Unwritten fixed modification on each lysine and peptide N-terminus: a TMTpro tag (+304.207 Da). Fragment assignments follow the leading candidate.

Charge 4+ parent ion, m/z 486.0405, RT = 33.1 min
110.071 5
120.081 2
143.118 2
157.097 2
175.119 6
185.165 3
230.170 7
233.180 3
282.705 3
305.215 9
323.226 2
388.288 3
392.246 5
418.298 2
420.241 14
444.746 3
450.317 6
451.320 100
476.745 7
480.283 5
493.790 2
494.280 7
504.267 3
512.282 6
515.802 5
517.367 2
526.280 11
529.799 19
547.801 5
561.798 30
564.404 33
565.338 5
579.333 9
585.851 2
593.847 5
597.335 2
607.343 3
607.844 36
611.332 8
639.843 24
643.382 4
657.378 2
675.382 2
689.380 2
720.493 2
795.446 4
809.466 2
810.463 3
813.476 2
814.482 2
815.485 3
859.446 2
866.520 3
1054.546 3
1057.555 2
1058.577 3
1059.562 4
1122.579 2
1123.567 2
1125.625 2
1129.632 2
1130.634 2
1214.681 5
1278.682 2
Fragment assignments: 451.320 y1 +K | 564.404 y2 +I | 282.705 y2^2 | 720.493 y4 +GV | 420.241 b1 +D | 476.745 b5^2 | 526.280 b6^2 +V | 1122.579 b7 +A | 561.798 b7^2 | 611.332 b8^2 +V | 1278.682 b9 +G | 639.843 b9^2 | 689.380 b10^2 +V | 1214.681 b9-CH4SO | 392.246 a1 | 157.097 internal VG | 305.215 intact tag
Candidate sequences:
#1 DM(ox)RQTVAVGVIK, 99%
Chemical formula: C72[13C]14H151N19[15N]4O24S
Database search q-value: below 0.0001
Neutral mass: 1940.133 Da

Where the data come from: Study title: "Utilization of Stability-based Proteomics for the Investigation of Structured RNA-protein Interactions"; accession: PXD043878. Species sampled: Homo sapiens. Sample details: strain: LNCaP; material: nuclear lysate. Proteins were digested with trypsin. MS/MS on Orbitrap Exploris 480, fragmentation by HCD.